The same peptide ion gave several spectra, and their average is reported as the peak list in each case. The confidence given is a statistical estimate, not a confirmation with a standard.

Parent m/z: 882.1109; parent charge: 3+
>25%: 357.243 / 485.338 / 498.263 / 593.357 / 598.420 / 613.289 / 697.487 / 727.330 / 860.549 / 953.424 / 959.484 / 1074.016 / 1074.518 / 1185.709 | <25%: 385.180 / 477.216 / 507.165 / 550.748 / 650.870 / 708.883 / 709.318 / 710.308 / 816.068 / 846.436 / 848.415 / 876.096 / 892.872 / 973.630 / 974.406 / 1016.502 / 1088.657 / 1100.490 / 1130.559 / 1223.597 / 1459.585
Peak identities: 593.357: y10++, 727.330: b6, 953.424: b8, 860.549: y7, 697.487: y6, 357.243: y3, 1074.518: y18++ isotope, 598.420: y5, 485.338: y4, 959.484: y16++, 1185.709: y10, 613.289: b5, 498.263: b4, 1074.016: y18++, 385.180: b3, 848.415: y21+++, 650.870: y11++, 1100.490: b9, 973.630: y8, 816.068: y20+++, 1130.559: y19++, 507.165: FEDD internal, 1223.597: y20++, 1016.502: y17++, 1459.585: b12, 846.436: y14++, 709.318: b6-H2O, 876.096: prec-H2O+++, 1088.657: y9, 710.308: b6-NH3
Proposed sequence: TPWIDNPEFEDDPDLYVLKPLK (confidence 95%) / PTWIDNPEFEDDPDLYVLKPLK (confidence 5%)
These differ by one swap of neighbours.
Explained intensity: 94%; Bond coverage: 17 of 21; Order taken from the database: P7-E8, E10-D11, P20-K22

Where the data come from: Organism(s): Zea mays. MS2 fragmentation method: CID.